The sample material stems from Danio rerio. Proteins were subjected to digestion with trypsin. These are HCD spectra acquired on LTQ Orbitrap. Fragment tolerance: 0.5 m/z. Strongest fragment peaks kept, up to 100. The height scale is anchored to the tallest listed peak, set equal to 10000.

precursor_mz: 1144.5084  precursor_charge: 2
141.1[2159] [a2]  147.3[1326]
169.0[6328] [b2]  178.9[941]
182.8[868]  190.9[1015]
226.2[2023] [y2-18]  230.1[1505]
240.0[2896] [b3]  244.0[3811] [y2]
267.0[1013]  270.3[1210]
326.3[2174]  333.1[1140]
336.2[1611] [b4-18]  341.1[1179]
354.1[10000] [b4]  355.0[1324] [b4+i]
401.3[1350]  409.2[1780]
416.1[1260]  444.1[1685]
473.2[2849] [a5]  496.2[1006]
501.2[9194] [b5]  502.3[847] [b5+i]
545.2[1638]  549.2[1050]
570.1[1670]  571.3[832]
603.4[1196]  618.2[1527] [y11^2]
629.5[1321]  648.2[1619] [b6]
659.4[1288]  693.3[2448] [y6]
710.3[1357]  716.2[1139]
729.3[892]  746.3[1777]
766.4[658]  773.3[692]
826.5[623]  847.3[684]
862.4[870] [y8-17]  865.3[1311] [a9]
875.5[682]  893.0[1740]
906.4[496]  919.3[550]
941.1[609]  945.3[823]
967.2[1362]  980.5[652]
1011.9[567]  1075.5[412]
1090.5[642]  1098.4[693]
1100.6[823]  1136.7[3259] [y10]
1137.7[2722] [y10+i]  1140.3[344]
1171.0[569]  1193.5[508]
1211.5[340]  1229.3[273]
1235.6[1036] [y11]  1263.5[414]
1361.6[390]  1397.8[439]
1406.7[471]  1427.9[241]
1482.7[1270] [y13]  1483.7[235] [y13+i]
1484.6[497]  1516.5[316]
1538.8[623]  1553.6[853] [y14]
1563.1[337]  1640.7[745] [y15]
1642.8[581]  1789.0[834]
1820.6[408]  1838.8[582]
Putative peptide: [+26.0157]-AAANFFSASC[+57.0215]VPC[+57.0215]ADQSSFPK (confidence 0.90)
Modified residues: an acetaldehyde adduct on the N-terminus, carbamidomethylation on C10 and carbamidomethylation on C13
Precursor mass error: -0.7 ppm
Bond coverage: 11 of 20
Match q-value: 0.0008
Protein's organism: Bos taurus
Measured neutral mass: 2287.002 Da
Residues the ladder does not order: A1-A2, S9-C10, P12-D15, Q16-F19, P20-K21